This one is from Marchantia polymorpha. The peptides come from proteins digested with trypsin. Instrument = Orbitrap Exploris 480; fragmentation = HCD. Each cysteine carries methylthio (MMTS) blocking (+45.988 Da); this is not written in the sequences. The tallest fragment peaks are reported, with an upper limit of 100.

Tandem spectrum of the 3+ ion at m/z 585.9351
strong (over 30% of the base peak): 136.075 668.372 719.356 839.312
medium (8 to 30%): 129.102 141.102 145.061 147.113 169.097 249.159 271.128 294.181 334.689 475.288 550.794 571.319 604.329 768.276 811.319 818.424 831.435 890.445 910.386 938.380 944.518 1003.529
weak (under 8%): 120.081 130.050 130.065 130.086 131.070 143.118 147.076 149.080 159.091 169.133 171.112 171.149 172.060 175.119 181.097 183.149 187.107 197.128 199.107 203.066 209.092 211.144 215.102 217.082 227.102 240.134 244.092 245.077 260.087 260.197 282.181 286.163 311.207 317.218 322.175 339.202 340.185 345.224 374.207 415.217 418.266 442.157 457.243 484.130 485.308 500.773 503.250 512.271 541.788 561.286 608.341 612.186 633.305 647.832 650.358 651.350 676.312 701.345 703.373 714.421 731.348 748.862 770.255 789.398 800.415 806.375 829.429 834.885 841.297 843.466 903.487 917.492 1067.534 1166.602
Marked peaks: 719.356 y7, 839.312 b9, 818.424 y8, 910.386 a10, 604.329 y6, 938.380 b10, 768.276 b8, 811.319 a9, 145.061 b2, 147.113 y1, 475.288 y5, 129.102 y1-18, 260.197 y2, 317.218 y3, 612.186 b6, 130.086 y1-17, 260.087 b3, 806.375 y16^2, 748.862 y15^2, 917.492 y9, 701.345 y7-18, 834.885 y17^2, 418.266 y4, 800.415 y8-18, 484.130 b5
Possible sequences:
#1 SGDSDQVGAVVDEGTGLK with a sodium ion in place of a proton (+21.982 Da) (unlocalised) [90%]
Source protein: RRM domain-containing protein (AXG93_203s1170, A0A176VK52)
Position in protein: 245-262
Measured neutral mass: 1754.783 Da